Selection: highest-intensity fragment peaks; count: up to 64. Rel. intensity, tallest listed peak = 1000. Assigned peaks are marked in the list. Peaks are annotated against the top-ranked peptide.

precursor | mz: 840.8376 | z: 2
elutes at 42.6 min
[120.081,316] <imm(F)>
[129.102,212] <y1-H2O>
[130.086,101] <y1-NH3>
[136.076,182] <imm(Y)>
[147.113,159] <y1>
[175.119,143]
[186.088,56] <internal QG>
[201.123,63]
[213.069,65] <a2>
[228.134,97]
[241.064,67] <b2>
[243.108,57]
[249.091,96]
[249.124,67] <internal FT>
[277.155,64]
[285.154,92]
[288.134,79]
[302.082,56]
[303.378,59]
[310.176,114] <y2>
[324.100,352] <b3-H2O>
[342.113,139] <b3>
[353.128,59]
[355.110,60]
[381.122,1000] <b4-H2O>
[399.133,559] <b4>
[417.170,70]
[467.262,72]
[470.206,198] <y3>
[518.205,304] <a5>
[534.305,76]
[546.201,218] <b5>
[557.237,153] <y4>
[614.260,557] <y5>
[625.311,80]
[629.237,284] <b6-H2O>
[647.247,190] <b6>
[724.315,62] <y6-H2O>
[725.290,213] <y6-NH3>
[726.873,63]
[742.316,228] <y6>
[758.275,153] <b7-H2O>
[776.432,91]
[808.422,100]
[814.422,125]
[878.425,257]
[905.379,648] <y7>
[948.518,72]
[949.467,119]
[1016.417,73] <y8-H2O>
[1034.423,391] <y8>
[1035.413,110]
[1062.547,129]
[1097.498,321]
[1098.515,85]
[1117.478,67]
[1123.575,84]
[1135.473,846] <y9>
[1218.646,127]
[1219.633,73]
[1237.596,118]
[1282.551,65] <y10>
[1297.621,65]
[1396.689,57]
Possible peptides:
* C[Pyro-carbamidomethyl]PTGFTEYQGSC[Carbamidomethyl]YK	medium, 75%

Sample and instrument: Enzyme used for proteolysis: trypsin. The spectra were recorded with HCD fragmentation.